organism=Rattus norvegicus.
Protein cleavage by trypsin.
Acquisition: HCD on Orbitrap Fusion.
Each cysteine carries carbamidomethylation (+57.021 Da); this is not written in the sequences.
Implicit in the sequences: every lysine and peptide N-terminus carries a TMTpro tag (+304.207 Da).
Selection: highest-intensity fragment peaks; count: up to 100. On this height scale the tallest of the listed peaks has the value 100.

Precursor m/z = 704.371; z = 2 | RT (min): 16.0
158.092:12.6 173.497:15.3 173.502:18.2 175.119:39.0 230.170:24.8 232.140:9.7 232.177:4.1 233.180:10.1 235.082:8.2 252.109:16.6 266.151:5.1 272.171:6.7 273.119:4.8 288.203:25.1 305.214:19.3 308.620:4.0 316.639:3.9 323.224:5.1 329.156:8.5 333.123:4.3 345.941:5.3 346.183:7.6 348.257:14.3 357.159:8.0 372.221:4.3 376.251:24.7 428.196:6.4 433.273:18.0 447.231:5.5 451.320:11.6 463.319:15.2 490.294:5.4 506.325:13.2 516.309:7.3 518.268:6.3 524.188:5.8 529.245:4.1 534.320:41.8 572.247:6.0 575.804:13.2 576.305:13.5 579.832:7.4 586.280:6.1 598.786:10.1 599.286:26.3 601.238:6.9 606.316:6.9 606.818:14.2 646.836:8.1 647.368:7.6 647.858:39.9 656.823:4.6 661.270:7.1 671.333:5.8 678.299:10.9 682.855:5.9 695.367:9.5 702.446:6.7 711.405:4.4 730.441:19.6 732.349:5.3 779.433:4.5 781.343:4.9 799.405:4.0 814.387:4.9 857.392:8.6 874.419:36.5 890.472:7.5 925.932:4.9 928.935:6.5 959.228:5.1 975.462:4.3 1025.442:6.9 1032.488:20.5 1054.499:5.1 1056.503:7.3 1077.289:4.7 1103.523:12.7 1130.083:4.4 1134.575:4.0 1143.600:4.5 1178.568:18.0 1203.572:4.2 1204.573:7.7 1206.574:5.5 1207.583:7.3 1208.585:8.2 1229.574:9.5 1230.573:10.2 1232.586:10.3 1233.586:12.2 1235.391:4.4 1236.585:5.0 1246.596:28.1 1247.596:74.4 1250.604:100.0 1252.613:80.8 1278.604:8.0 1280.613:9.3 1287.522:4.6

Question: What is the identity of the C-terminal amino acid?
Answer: R, arginine.

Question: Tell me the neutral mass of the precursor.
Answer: Evaluating 2 × (m/z − 1.00728) gives 1406.727 Da.

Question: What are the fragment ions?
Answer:
- 175.119: y1
- 232.140: y2
- 346.183: y3
- 447.231: y4
- 518.268: y5
- 678.299: y6
- 874.419: y8
- 975.462: y9
- 1032.488: y10
- 376.251: b1
- 433.273: b2
- 534.320: b3
- 730.441: b5
- 890.472: b6
- 158.092: y1-NH3
- 329.156: y3-NH3
- 661.270: y6-NH3
- 857.392: y8-NH3
- 516.309: b3-H2O
- 348.257: a1
- 506.325: a3
- 702.446: a5
- 695.367: prec-H2O 2+
- 273.119: int(TNG)
- 333.123: int(CAT)
- 357.159: int(PVC)
- 428.196: int(PVCA)
- 529.245: int(PVCAT)
- 305.214: whole tag

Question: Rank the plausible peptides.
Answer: AGTPVCATNGR 0.99

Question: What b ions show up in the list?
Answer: b1, b2, b3, b5 and b6.